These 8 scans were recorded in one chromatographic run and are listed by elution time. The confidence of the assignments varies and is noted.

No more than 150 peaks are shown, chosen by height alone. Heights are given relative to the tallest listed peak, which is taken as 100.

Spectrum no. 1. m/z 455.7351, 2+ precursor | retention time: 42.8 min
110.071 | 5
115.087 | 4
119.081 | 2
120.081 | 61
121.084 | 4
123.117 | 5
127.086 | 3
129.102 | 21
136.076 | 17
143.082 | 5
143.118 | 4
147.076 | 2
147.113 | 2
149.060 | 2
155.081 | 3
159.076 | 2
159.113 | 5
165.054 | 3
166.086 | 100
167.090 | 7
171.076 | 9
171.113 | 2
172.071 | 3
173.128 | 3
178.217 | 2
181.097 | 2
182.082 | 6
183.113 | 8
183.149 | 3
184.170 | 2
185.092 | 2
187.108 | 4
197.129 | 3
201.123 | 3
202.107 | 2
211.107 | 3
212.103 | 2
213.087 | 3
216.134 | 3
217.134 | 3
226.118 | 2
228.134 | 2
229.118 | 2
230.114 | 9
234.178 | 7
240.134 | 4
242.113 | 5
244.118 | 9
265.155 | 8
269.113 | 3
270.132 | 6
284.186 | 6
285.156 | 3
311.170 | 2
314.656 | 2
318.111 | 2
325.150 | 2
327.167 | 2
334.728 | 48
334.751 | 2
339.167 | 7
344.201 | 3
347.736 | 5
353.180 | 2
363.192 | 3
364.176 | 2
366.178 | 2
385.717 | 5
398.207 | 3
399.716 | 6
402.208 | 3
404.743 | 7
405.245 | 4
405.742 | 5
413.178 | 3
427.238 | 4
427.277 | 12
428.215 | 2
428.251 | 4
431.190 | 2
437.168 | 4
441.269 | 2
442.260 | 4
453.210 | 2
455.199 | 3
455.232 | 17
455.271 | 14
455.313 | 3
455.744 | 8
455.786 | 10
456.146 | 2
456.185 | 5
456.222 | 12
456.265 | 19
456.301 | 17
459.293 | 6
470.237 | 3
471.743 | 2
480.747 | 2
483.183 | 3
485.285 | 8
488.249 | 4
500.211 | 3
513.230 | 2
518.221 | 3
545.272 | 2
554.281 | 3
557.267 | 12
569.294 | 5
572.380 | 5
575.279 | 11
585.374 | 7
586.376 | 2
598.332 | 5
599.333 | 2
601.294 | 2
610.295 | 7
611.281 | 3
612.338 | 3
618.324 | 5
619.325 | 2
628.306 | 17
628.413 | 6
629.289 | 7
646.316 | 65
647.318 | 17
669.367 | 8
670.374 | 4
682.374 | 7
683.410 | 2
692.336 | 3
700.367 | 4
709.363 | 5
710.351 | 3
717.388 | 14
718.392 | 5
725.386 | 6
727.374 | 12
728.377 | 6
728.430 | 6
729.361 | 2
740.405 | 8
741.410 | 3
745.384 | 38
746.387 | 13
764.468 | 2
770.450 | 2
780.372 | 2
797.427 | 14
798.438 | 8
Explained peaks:
| m/z | ion |
|---|---|
| 166.086 | y1 |
| 265.155 | y2 |
| 216.134 | b2 |
| 488.249 | b5 |
| 575.279 | b6 |
| 646.316 | b7 |
| 745.384 | b8 |
| 470.237 | b5-H2O |
| 557.267 | b6-H2O |
| 628.306 | b7-H2O |
| 629.289 | b7-NH3 |
| 314.656 | b7-H2O++ |
| 727.374 | b8-H2O |
| 618.324 | a7 |
| 717.388 | a8 |
| 143.118 | AV-CO internal |
| 159.076 | GT internal |
| 171.113 | AV internal |
| 172.071 | NG internal |
| 120.081 | imm F |
| 121.084 | imm F 13C |
| 167.090 | y1 13C |
| 619.325 | a7 13C |
| 647.318 | b7 13C |
| 718.392 | a8 13C |
| 728.377 | b8-H2O 13C |
| 746.387 | b8 13C |
Leading candidate: KSNGTSAVF, probability 99%

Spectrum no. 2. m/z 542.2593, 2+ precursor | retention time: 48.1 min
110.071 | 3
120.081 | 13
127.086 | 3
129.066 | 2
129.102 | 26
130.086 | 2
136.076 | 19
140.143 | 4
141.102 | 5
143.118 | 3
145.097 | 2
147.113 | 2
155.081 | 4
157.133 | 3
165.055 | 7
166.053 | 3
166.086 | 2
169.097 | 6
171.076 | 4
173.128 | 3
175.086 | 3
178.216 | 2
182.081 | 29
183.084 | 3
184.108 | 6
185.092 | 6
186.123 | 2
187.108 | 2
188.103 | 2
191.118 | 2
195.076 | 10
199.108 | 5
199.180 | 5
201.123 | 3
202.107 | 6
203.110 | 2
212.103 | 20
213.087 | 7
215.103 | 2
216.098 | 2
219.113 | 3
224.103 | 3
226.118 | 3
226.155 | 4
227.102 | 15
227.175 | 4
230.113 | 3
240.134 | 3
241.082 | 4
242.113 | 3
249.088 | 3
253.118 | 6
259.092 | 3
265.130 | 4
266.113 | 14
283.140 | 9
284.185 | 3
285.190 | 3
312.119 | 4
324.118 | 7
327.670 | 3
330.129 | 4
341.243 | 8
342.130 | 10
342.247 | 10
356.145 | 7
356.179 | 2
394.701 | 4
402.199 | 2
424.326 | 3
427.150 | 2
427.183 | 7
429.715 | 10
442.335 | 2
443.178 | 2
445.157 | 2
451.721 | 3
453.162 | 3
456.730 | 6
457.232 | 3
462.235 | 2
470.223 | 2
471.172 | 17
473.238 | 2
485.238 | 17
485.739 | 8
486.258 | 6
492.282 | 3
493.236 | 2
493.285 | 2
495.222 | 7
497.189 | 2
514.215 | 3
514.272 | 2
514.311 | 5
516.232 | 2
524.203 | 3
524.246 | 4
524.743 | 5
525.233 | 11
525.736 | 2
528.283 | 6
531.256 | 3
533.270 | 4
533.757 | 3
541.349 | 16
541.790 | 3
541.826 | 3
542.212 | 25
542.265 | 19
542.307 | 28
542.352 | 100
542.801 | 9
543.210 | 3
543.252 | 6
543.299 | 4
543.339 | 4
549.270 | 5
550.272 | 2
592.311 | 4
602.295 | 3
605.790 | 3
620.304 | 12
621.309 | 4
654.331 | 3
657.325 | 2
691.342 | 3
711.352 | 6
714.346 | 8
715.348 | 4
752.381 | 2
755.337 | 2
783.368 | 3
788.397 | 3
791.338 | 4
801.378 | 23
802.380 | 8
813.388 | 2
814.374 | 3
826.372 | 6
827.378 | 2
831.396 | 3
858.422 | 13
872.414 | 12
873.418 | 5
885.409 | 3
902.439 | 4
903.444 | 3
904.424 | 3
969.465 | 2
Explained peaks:
| m/z | ion |
|---|---|
| 182.081 | y1 |
| 253.118 | y2 |
| 528.283 | y4 |
| 657.325 | y5 |
| 714.346 | y6 |
| 801.378 | y7 |
| 872.414 | y8 |
| 969.465 | y9 |
| 485.238 | y9++ |
| 212.103 | b2 |
| 283.140 | b3 |
| 831.396 | b8 |
| 902.439 | b9 |
| 451.721 | b9++ |
| 783.368 | y7-H2O |
| 195.076 | b2-NH3 |
| 265.130 | b3-H2O |
| 266.113 | b3-NH3 |
| 813.388 | b8-H2O |
| 814.374 | b8-NH3 |
| 885.409 | b9-NH3 |
| 184.108 | a2 |
| 216.098 | ASG internal |
| 402.199 | SGEK internal |
| 462.235 | GEKF internal |
| 120.081 | imm F |
| 136.076 | imm Y |
| 183.084 | y1 13C |
| 485.739 | y9++ 13C |
| 715.348 | y6 13C |
| 802.380 | y7 13C |
| 873.418 | y8 13C |
| 903.444 | b9 13C |
Leading candidate: NPASGEKFAY, probability 99%

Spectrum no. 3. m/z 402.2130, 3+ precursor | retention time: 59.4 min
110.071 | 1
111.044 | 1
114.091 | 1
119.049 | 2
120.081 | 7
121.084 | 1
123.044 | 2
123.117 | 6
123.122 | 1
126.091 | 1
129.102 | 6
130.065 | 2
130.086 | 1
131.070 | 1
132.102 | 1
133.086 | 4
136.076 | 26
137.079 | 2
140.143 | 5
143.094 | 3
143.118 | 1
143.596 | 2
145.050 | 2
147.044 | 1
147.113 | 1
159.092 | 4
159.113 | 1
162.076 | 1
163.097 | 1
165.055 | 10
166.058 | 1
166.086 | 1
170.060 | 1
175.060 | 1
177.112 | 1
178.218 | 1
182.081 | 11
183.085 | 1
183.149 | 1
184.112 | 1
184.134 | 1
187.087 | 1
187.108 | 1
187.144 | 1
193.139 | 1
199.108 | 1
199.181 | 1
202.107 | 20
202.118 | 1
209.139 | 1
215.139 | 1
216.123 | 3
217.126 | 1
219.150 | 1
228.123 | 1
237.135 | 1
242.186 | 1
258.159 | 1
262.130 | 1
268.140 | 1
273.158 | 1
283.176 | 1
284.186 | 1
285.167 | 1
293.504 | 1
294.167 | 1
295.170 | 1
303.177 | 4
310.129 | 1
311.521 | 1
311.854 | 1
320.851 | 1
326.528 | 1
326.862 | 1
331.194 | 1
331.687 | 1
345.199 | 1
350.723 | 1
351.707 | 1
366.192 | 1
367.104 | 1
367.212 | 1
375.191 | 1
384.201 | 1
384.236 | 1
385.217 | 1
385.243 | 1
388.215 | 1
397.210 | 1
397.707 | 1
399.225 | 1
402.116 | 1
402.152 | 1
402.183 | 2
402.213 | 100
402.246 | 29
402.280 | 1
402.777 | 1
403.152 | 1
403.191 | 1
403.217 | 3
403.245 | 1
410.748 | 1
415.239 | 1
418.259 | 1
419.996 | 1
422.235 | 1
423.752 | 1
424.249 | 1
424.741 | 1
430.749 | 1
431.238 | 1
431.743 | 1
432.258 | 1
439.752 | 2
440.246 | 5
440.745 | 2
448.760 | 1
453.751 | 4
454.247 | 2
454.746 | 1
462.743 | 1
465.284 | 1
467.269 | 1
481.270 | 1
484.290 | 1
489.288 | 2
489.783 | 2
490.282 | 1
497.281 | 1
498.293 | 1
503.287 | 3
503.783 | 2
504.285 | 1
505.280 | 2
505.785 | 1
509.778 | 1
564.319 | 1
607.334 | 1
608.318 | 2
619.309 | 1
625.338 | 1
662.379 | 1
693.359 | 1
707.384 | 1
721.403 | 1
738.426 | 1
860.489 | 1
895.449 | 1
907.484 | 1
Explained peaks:
| m/z | ion |
|---|---|
| 182.081 | y1 |
| 242.186 | b2 |
| 860.489 | b7 |
| 430.749 | b7++ |
| 422.235 | b7-NH3++ |
| 402.213 | parent+++ |
| 504.285 | KEFV internal |
| 120.081 | imm F |
| 136.076 | imm Y |
| 121.084 | imm F 13C |
| 137.079 | imm Y 13C |
| 183.085 | y1 13C |
Leading candidate: KLKEFVDYY, probability 65%

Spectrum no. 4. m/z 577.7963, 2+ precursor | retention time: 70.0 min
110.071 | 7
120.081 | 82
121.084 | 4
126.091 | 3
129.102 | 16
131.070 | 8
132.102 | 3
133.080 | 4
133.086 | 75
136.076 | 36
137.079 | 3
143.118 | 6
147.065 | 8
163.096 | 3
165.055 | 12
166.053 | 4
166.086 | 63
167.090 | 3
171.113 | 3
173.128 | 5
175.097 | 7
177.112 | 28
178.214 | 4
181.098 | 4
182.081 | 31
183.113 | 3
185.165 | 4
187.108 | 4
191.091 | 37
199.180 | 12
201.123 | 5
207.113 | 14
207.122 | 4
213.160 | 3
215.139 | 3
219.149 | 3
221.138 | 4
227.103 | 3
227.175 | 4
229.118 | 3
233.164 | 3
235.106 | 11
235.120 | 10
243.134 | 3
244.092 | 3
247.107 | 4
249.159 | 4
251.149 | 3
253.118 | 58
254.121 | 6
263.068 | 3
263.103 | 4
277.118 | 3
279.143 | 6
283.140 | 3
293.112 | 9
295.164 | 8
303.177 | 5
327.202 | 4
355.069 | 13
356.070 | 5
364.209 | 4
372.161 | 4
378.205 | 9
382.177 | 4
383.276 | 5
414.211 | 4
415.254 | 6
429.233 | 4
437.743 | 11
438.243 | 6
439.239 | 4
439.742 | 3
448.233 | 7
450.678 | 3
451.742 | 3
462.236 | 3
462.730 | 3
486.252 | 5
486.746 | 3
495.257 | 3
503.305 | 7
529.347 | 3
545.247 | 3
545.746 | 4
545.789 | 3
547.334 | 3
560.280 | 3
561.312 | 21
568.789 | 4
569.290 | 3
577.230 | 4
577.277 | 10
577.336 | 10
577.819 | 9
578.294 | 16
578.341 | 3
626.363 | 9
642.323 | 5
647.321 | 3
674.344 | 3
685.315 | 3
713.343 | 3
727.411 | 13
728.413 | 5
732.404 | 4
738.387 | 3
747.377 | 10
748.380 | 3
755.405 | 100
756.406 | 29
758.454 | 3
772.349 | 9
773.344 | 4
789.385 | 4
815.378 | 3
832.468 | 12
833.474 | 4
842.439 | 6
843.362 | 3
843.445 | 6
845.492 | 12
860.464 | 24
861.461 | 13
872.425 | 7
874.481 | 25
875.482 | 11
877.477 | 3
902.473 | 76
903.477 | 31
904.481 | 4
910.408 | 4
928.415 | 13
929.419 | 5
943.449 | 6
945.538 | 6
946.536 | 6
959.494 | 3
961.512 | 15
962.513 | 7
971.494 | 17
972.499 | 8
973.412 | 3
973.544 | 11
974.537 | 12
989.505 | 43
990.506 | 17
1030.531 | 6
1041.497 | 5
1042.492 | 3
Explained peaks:
| m/z | ion |
|---|---|
| 166.086 | y1 |
| 253.118 | y2 |
| 928.415 | y7 |
| 1041.497 | y8 |
| 227.175 | b2 |
| 383.276 | b3 |
| 626.363 | b5 |
| 755.405 | b6 |
| 378.205 | b6++ |
| 902.473 | b7 |
| 451.742 | b7++ |
| 989.505 | b8 |
| 495.257 | b8++ |
| 235.106 | y2-H2O |
| 382.177 | y3-H2O |
| 910.408 | y7-H2O |
| 971.494 | b8-H2O |
| 486.252 | b8-H2O++ |
| 486.746 | b8-NH3++ |
| 199.180 | a2 |
| 727.411 | a6 |
| 874.481 | a7 |
| 961.512 | a8 |
| 568.789 | parent-H2O++ |
| 244.092 | EN internal |
| 277.118 | EF internal |
| 120.081 | imm F |
| 121.084 | imm F 13C |
| 167.090 | y1 13C |
| 254.121 | y2 13C |
| 569.290 | parent-H2O++ 13C |
| 728.413 | a6 13C |
| 756.406 | b6 13C |
| 875.482 | a7 13C |
| 903.477 | b7 13C |
| 904.481 | b7 13C2 |
| 929.419 | y7 13C |
| 962.513 | a8 13C |
| 972.499 | b8-H2O 13C |
| 990.506 | b8 13C |
| 1042.492 | y8 13C |
Leading candidate: IIRENEFSF, probability 99%

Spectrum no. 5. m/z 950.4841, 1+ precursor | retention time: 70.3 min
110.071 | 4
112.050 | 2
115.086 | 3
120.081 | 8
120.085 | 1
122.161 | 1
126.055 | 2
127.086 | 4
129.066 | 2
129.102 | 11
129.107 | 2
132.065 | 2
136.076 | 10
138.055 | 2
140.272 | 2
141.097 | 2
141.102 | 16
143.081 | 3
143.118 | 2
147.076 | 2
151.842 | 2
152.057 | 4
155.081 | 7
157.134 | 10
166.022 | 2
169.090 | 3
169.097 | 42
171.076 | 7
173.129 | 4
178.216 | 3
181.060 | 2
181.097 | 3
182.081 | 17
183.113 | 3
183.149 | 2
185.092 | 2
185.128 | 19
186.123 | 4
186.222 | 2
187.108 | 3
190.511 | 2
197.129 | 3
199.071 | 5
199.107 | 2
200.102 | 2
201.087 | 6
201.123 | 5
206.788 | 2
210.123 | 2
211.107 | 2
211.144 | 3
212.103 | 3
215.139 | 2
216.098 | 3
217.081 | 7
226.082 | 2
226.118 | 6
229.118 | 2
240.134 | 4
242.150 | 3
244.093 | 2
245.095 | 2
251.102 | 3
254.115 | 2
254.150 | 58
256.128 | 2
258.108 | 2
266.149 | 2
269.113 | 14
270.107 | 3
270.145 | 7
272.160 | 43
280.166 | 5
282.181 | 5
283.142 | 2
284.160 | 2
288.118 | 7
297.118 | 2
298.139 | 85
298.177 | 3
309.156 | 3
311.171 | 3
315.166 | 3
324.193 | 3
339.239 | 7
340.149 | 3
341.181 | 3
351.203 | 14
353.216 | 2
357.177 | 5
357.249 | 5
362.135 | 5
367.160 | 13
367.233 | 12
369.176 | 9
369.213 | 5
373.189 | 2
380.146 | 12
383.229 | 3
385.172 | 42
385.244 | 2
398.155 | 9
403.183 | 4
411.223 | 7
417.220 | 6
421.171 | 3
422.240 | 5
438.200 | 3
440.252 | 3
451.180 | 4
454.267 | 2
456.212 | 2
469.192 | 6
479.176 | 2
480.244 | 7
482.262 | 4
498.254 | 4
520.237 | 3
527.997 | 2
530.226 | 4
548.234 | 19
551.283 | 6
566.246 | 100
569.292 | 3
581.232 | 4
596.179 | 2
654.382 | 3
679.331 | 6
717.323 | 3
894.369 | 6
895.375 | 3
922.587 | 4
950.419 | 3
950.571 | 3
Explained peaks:
| m/z | ion |
|---|---|
| 182.081 | y1 |
| 269.113 | y2 |
| 398.155 | y3 |
| 469.192 | y4 |
| 566.246 | y5 |
| 679.331 | y6 |
| 185.128 | b2 |
| 272.160 | b3 |
| 385.244 | b4 |
| 251.102 | y2-H2O |
| 380.146 | y3-H2O |
| 451.180 | y4-H2O |
| 548.234 | y5-H2O |
| 367.233 | b4-H2O |
| 157.134 | a2 |
| 357.249 | a4 |
| 270.107 | AES-H2O internal |
| 280.166 | SLP-H2O internal |
| 282.181 | LPA internal |
| 288.118 | AES internal |
| 298.139 | PAE internal |
| 298.177 | SLP internal |
| 369.213 | SLPA internal |
| 385.172 | PAES internal |
| 411.223 | LPAE internal |
| 136.076 | imm Y |
Leading candidate: ALSLPAESY, probability 99%
Probably co-isolated: HDEAQQNAFYQVLNM(ox)PNLNADQRN, 3+, precursor 949.44. Ions: y3 417.220, b5 581.232, y6 717.323, b8 894.369

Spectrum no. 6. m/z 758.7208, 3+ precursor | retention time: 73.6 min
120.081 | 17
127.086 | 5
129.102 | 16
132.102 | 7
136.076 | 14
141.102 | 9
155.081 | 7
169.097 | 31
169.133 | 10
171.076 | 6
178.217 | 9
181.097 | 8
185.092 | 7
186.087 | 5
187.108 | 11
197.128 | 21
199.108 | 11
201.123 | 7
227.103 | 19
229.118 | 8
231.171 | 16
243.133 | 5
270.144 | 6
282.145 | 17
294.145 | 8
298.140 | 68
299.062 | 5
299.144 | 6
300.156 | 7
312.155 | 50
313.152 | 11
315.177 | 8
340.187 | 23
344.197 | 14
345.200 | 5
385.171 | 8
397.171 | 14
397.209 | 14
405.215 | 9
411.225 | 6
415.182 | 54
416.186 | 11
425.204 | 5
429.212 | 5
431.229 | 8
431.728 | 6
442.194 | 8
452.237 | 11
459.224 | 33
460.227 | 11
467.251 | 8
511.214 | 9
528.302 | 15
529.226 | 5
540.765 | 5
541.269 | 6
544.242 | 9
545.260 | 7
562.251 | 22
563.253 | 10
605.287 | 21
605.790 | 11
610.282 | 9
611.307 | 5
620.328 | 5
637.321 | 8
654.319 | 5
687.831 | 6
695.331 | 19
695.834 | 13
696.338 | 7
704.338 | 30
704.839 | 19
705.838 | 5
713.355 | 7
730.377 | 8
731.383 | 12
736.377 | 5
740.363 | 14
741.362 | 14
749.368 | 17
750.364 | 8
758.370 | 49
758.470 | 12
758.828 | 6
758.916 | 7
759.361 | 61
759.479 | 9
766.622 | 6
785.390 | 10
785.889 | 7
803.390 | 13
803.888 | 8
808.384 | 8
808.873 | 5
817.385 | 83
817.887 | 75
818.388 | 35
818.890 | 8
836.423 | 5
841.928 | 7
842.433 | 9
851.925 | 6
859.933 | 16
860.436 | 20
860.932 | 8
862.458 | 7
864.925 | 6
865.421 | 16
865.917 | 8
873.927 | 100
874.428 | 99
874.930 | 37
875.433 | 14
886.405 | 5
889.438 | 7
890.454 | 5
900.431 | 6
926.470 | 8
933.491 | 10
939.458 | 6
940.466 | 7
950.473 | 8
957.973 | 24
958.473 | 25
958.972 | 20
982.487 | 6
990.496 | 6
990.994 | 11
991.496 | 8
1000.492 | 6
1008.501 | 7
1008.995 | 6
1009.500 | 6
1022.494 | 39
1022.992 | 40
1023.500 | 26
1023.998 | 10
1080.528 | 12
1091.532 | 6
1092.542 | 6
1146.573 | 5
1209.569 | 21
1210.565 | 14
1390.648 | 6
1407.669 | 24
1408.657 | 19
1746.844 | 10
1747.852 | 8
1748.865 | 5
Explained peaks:
| m/z | ion |
|---|---|
| 132.102 | y1 |
| 231.171 | y2 |
| 528.302 | y5 |
| 315.177 | b3 |
| 452.237 | b4 |
| 620.328 | b6 |
| 749.368 | b7 |
| 862.458 | b8 |
| 933.491 | b9 |
| 467.251 | b9++ |
| 1080.528 | b10 |
| 540.765 | b10++ |
| 1209.569 | b11 |
| 605.287 | b11++ |
| 1407.669 | b13 |
| 704.338 | b13++ |
| 817.385 | b15++ |
| 1746.844 | b16 |
| 873.927 | b16++ |
| 957.973 | b18++ |
| 1022.494 | b19++ |
| 1390.648 | b13-NH3 |
| 695.331 | b13-H2O++ |
| 808.384 | b15-H2O++ |
| 808.873 | b15-NH3++ |
| 864.925 | b16-H2O++ |
| 865.421 | b16-NH3++ |
| 282.145 | AEV-H2O internal |
| 298.140 | PAE internal |
| 300.156 | AEV internal |
| 340.187 | PEL internal |
| 397.209 | PAEV internal |
| 411.225 | PAEL internal |
| 425.204 | EPTP internal |
| 637.321 | PELPAE internal |
| 299.144 | PAE internal 13C |
| 541.269 | b10++ 13C |
| 605.790 | b11++ 13C |
| 695.834 | b13-H2O++ 13C |
| 696.338 | b13-H2O++ 13C2 |
| 704.839 | b13++ 13C |
| 817.887 | b15++ 13C |
| 818.388 | b15++ 13C2 |
| 818.890 | b15++ 13C3 |
| 865.917 | b16-NH3++ 13C |
| 874.428 | b16++ 13C |
| 874.930 | b16++ 13C2 |
| 875.433 | b16++ 13C3 |
| 958.473 | b18++ 13C |
| 958.972 | b18++ 13C2 |
| 1022.992 | b19++ 13C |
| 1023.500 | b19++ 13C2 |
| 1023.998 | b19++ 13C3 |
| 1210.565 | b11 13C |
| 1747.852 | b16 13C |
| 1748.865 | b16 13C2 |
Leading candidate: SARHPAELAM(ox)EPTPELPAEVL, probability 99%

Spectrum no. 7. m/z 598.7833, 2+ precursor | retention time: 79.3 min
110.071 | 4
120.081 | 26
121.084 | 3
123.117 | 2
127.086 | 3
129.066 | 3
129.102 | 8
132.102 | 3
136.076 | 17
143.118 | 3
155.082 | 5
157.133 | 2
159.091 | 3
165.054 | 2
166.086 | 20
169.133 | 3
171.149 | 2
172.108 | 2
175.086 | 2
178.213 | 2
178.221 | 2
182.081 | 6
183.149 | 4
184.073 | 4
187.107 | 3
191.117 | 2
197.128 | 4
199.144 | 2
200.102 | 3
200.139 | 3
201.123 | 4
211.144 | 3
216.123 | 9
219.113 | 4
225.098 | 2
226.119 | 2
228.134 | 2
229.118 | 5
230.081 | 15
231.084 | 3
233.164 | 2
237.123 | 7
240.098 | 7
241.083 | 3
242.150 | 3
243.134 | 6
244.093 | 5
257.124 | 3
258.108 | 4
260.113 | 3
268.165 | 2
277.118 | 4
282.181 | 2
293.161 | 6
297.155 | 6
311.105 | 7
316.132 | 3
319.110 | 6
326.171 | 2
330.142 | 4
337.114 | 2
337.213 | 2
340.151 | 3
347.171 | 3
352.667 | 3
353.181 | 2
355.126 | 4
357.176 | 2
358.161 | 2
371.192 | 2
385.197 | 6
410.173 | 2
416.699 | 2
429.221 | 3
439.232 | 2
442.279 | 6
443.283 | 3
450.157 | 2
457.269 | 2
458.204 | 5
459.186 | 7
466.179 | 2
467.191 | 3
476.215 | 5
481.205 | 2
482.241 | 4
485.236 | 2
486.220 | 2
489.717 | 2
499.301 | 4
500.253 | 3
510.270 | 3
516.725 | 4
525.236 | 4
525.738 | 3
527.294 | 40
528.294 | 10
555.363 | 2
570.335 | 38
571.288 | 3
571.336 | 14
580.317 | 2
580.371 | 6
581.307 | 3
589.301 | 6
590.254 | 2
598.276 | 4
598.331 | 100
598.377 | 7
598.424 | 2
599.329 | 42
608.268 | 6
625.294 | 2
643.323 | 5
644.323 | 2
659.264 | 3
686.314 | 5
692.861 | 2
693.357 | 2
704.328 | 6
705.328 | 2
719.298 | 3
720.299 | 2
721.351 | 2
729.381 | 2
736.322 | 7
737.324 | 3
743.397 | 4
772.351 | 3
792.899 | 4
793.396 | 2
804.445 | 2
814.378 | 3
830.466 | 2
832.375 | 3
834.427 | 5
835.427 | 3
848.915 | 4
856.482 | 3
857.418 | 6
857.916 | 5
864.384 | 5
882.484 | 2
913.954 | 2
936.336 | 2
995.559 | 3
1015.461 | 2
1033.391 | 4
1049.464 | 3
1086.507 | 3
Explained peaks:
| m/z | ion |
|---|---|
| 166.086 | y1 |
| 237.123 | y2 |
| 608.268 | y5 |
| 721.351 | y6 |
| 200.102 | b2 |
| 347.171 | b3 |
| 476.215 | b4 |
| 589.301 | b5 |
| 704.328 | b6 |
| 832.375 | b7 |
| 219.113 | y2-H2O |
| 590.254 | y5-H2O |
| 330.142 | b3-NH3 |
| 458.204 | b4-H2O |
| 459.186 | b4-NH3 |
| 571.288 | b5-H2O |
| 686.314 | b6-H2O |
| 814.378 | b7-H2O |
| 172.108 | a2 |
| 340.151 | ELD-H2O internal |
| 357.176 | LDQ internal |
| 358.161 | ELD internal |
| 485.236 | LDQQ internal |
| 486.220 | ELDQ internal |
| 120.081 | imm F |
| 121.084 | imm F 13C |
| 705.328 | b6 13C |
Leading candidate: QAFELDQQAF, probability 99%

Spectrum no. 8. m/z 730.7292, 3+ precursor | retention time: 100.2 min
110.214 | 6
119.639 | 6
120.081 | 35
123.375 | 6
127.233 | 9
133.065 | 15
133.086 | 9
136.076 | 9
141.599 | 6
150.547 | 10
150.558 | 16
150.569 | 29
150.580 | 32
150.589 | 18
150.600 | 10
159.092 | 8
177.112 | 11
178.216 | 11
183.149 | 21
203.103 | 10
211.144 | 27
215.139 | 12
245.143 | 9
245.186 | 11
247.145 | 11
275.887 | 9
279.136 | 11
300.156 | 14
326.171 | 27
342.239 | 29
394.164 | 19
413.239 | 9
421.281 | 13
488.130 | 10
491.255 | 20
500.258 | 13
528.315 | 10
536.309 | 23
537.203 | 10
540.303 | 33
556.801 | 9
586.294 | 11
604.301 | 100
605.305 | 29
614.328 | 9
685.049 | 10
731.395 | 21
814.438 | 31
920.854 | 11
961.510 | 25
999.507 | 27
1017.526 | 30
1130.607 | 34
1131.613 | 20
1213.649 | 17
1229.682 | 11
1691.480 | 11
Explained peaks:
| m/z | ion |
|---|---|
| 279.136 | y2 |
| 394.164 | y3 |
| 604.301 | y5 |
| 814.438 | y7 |
| 961.510 | y8 |
| 203.103 | b2 |
| 1017.526 | b10 |
| 1130.607 | b11 |
| 1229.682 | b12 |
| 215.139 | y2-CH4SO |
| 540.303 | y5-CH4SO |
| 586.294 | y5-H2O |
| 999.507 | b10-H2O |
| 500.258 | b10-H2O++ |
| 556.801 | b11-H2O++ |
| 326.171 | PID internal |
| 421.281 | PLPI internal |
| 536.309 | PLPID internal |
| 120.081 | imm F |
| 605.305 | y5 13C |
| 1131.613 | b11 13C |
Leading candidate: TTIAAEKNSTIVFPLPIDM(ox)L, probability 90%

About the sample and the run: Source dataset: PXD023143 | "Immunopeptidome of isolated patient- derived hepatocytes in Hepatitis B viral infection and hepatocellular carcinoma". The sample comes from Homo sapiens. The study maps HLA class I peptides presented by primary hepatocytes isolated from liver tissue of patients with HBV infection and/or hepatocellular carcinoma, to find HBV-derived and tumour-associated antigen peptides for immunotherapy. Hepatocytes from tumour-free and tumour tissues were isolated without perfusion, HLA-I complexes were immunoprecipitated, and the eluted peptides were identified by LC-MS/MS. Sample details: extract: HLA-I bound peptides (immunoprecipitation). The spectra come from peptides that were not subjected to protease digestion. For these measurements the instrument was Orbitrap Fusion Lumos and fragmentation was done by HCD.